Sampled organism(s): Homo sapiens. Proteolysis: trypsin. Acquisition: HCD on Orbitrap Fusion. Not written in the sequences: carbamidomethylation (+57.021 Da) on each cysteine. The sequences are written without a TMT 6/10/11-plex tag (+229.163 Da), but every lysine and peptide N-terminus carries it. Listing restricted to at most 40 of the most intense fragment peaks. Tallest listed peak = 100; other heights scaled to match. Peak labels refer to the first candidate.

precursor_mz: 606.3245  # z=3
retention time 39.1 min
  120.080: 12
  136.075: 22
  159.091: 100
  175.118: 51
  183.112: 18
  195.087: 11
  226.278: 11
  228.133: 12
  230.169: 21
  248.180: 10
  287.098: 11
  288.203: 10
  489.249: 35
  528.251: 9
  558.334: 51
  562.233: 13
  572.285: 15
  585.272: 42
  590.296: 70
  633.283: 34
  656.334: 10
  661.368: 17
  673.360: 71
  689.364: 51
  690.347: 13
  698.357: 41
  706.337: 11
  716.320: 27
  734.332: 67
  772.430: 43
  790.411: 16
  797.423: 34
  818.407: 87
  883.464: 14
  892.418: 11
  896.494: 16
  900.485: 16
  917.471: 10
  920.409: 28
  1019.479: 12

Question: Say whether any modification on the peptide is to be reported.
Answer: Yes, the peptide is modified: deamidation on N10.

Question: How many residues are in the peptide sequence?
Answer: Peptide length = 15 residues.

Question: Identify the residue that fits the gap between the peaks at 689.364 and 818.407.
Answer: Subtraction gives 129.043, which matches the residue mass of glutamate (E) (129.043).

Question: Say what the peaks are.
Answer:
175.118,y(1)
558.334,y(5)
673.360,y(6)
772.430,y(7)
900.485,y(8)
489.249,b(3)
590.296,b(4)
689.364,b(5)
818.407,b(6)
917.471,b(7)
656.334,y(6)-NH3
883.464,y(8)-NH3
572.285,b(4)-H2O
661.368,a(5)
790.411,a(6)
228.133,internal VQ
287.098,internal N[Deamidated]GN
230.169,cleaved tag

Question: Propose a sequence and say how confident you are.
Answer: {"SGDTVEVQVN[Deamidated]GNLVR": "high"}

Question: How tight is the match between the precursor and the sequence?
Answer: That is an error of -0.7 ppm, since the calculated m/z is 606.3249.

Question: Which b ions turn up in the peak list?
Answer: b3, b4, b5, b6 and b7.

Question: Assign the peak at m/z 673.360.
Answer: Peak at m/z 673.360, assigned y(6): the last 6 residues (NGNLVR), charge 1+.

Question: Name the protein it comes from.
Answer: Proton-coupled zinc antiporter SLC30A1 (SLC30A1, Q9Y6M5), residues 214 to 228.